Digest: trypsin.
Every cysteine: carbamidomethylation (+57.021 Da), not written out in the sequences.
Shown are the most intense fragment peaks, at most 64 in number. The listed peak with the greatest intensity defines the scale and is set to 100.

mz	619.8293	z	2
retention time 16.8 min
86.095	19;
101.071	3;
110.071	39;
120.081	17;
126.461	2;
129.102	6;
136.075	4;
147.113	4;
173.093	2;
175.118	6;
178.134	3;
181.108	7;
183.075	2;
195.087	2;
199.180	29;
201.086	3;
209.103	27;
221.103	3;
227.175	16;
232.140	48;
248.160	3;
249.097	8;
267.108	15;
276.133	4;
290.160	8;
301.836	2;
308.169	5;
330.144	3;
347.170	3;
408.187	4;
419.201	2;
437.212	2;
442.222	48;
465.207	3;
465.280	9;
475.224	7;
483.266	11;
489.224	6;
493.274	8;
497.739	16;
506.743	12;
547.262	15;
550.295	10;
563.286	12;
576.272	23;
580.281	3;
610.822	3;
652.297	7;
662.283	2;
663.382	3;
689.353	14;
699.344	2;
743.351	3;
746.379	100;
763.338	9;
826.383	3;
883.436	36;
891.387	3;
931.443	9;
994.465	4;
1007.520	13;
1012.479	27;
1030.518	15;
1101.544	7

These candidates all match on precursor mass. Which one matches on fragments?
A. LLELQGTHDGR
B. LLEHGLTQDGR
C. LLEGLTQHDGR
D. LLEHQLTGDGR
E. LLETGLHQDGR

Candidate B.

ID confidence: 99%
Assignments:
86.095,imm L/I
101.071,imm Q
110.071,imm H
175.118,y1
195.087,int HG
199.180,a2
227.175,b2
232.140,y2
249.097,int EH-H2O
267.108,int EH
308.169,int HGL
330.144,y3-NH3
347.170,y3
437.212,int LEHG
442.222,y8^2
465.280,a4
475.224,y4
493.274,b4
497.739,y9-H2O^2
506.743,y9^2
550.295,b5
563.286,y10^2
576.272,y5
610.822,p-H2O^2
663.382,b6
689.353,y6
746.379,y7
883.436,y8
994.465,y9-H2O
1007.520,b9
1012.479,y9